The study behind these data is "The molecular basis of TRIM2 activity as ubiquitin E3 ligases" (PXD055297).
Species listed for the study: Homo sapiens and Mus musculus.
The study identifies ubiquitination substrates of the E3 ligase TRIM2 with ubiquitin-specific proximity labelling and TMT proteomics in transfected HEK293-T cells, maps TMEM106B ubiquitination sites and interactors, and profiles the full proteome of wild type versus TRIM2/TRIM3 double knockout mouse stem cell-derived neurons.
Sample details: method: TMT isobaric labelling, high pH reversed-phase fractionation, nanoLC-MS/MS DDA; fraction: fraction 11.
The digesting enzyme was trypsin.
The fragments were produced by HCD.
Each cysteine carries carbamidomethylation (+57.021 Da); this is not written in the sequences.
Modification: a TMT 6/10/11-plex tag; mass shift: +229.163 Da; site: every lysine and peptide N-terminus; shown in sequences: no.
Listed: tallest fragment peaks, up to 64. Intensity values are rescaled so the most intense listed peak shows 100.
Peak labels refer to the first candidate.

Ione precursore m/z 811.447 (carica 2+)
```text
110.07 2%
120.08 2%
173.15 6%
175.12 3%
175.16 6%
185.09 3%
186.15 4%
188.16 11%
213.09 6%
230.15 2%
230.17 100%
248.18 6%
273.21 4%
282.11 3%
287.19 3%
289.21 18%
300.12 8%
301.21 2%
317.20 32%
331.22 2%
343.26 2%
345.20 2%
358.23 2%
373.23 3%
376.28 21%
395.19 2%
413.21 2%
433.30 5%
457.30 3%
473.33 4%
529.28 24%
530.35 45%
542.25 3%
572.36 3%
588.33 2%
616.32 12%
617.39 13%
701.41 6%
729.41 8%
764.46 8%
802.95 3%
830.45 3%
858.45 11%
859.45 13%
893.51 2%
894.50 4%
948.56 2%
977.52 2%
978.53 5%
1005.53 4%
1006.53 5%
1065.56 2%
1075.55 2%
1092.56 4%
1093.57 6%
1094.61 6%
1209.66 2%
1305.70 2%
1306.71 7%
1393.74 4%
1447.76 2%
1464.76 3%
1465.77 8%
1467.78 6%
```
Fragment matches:
376.28  y1 +K
433.30  y2 +G
530.35  y3 +P
617.39  y4 +S
764.46  y5 +F
893.51  y6 +E
1305.70  y10
317.20  b1 +S
529.28  b3 +PD
616.32  b4 +S
729.41  b5 +L
858.45  b6 +E
1005.53  b7 +F
1092.56  b8 +S
289.21  a1
701.41  a5
830.45  a6
977.52  a7
802.95  precursor-NH3 2+
213.09  internal-PD
300.12  internal-PDS
413.21  internal-PDSL
542.25  internal-PDSLE
120.08  imm. F
230.17  cleaved tag
Candidates:
1. SPDSLEFSPGK, 99%
Explained intensity: 68%; Bond coverage: 9 of 10; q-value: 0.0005; Order not shown by the fragments: P2-D3